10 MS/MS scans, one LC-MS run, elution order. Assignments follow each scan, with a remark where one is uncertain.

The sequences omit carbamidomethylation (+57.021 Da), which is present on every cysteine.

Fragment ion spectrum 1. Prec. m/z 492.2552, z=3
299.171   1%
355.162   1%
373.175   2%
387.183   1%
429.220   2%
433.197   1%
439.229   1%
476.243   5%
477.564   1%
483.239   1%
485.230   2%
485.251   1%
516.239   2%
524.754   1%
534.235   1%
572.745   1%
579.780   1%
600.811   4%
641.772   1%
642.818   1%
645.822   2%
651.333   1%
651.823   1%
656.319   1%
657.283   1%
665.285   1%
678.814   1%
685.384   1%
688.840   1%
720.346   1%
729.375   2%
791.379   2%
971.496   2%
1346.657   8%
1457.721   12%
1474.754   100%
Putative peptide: KGIQWAKEEEEK, probability 0.75; alternatively other, probability 0.25
Peak identities: 534.235 y4, 791.379 y6 +KE, 524.754 y8^2 +WA, 1346.657 y11 +GIQ, 387.183 y3-H2O, 516.239 y4-H2O, 579.780 y9-H2O^2, 656.319 b11-NH3^2, 1474.754 precursor

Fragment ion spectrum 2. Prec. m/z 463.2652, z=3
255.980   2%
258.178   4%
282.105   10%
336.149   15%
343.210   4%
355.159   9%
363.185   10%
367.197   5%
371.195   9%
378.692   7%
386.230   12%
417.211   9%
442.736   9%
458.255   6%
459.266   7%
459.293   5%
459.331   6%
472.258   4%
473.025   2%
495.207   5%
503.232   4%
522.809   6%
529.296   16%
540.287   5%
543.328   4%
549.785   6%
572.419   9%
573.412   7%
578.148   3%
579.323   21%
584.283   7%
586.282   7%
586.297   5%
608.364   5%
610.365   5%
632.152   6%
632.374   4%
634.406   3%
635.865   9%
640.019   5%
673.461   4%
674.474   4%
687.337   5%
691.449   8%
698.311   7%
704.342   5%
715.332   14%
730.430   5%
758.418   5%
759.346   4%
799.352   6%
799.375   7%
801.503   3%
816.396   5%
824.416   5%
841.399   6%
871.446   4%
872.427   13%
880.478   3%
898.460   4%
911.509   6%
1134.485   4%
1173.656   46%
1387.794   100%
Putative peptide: DRVTNETIALKK, probability 0.70; alternatively other, probability 0.30
Peak identities: 459.331 y4, 572.419 y5 +I, 673.461 y6 +T, 472.258 b4, 586.297 b5 +N, 715.332 b6 +E, 816.396 b7 +T, 258.178 y2-NH3, 698.311 b6-NH3, 799.352 b7-NH3, 343.210 a3, 1387.794 precursor

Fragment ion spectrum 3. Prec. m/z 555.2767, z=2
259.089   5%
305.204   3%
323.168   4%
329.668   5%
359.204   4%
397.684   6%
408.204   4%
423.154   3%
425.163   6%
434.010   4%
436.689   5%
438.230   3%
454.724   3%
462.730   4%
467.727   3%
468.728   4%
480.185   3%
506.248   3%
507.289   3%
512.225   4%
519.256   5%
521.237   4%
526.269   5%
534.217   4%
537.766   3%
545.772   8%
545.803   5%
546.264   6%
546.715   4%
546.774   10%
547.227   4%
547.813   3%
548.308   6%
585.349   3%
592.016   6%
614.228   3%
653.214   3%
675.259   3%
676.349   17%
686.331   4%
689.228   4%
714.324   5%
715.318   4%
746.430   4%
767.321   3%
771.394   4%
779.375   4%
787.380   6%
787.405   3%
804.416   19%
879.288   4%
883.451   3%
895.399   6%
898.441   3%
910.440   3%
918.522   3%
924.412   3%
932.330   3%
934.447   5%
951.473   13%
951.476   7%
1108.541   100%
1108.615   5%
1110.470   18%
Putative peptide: GTFQEEGITK, probability 0.80; alternatively other, probability 0.20
Peak identities: 676.349 y6, 804.416 y7 +Q, 951.476 y8 +F, 329.668 y6-H2O^2, 787.380 y7-NH3, 934.447 y8-NH3, 467.727 y8-NH3^2, 675.259 b6-NH3, 546.264 precursor-H2O^2, 546.774 precursor-NH3^2

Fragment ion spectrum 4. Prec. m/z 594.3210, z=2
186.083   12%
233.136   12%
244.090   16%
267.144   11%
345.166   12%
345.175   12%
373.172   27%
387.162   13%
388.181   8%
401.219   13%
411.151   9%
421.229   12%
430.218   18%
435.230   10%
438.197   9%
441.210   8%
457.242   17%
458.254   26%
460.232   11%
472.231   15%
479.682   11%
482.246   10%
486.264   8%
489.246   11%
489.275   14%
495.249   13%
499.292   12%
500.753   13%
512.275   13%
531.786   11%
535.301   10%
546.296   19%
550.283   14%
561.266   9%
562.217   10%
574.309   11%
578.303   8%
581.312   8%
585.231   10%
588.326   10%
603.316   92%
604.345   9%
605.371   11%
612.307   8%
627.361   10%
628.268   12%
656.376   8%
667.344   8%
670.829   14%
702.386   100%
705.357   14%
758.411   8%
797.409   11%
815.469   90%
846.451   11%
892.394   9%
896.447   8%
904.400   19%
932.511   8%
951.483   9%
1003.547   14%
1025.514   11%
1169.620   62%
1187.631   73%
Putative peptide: SDAVIVGGNTVR, probability 0.90
PTMs: none
Calculated mass: 1186.6306 Da
Error: -2.7 ppm
Peak identities: 489.275 y4, 546.296 y5 +G, 603.316 y6 +G, 702.386 y7 +V, 815.469 y8 +I, 373.172 b4, 896.447 b10-H2O, 345.175 a4, 1187.631 precursor

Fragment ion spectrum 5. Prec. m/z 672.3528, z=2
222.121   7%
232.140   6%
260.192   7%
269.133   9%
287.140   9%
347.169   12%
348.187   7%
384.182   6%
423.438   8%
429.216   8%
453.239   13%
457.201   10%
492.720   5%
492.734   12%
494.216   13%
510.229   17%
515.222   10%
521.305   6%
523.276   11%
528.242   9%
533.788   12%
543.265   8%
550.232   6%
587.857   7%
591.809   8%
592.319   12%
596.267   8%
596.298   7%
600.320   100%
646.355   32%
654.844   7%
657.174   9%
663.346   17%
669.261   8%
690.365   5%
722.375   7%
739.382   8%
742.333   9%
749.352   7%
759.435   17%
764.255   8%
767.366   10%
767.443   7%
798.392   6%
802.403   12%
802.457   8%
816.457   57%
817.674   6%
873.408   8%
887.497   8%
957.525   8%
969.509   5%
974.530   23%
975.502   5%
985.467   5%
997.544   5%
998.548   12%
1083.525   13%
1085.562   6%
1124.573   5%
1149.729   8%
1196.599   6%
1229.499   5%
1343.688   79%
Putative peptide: unidentified

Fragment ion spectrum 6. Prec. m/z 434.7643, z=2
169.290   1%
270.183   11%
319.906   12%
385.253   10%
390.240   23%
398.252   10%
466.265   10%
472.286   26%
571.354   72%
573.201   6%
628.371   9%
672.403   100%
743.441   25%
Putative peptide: LSPVSIPR, probability 0.40; alternatively LSPVSLPR, probability 0.40; alternatively other, probability 0.20
Peak identities, assuming the first: 385.253 y3 +IPR, 472.286 y4 +S, 571.354 y5 +V, 466.265 b5-H2O, 270.183 a3

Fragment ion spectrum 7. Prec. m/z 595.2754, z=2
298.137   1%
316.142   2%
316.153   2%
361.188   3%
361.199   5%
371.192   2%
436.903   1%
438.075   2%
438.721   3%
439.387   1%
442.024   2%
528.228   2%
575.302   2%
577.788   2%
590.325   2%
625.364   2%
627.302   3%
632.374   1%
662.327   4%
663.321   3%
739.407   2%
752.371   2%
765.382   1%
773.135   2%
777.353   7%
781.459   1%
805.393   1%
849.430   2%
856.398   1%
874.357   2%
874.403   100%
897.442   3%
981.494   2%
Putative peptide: not identified

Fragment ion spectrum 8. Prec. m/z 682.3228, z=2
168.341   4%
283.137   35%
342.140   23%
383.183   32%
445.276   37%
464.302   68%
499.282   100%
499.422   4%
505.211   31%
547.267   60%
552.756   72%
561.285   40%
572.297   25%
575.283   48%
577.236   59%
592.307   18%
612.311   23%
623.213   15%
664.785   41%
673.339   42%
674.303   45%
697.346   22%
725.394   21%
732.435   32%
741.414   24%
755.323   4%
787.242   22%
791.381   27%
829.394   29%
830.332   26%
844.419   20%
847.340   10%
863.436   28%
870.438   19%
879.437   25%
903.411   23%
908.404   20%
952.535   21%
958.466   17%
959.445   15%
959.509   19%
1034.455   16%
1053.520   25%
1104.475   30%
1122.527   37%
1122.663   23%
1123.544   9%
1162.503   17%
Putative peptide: no confident match

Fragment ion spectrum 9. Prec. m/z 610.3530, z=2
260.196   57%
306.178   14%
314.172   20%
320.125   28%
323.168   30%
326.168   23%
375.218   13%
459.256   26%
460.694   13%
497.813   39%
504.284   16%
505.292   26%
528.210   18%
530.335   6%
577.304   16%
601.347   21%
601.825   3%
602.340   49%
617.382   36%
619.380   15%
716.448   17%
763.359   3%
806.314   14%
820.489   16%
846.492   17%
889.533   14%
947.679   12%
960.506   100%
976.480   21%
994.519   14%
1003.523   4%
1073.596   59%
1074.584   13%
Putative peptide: RYALLVEDLK, probability 0.90
PTMs: none
Calculated mass: 1218.6972 Da
Error: -4.7 ppm
Peak identities: 260.196 y2 +LK, 375.218 y3 +D, 504.284 b4, 617.382 b5 +L, 716.448 b6 +V, 960.506 b8 +ED, 1073.596 b9 +L, 601.347 precursor-H2O^2

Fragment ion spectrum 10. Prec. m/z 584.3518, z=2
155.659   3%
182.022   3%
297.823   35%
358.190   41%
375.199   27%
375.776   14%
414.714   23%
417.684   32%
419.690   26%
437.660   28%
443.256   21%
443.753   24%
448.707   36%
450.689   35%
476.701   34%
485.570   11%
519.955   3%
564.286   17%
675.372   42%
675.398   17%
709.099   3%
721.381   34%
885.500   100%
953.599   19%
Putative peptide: none found

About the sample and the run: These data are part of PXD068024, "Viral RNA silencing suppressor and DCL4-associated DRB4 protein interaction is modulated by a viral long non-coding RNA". organism=Nicotiana benthamiana. enzyme=trypsin.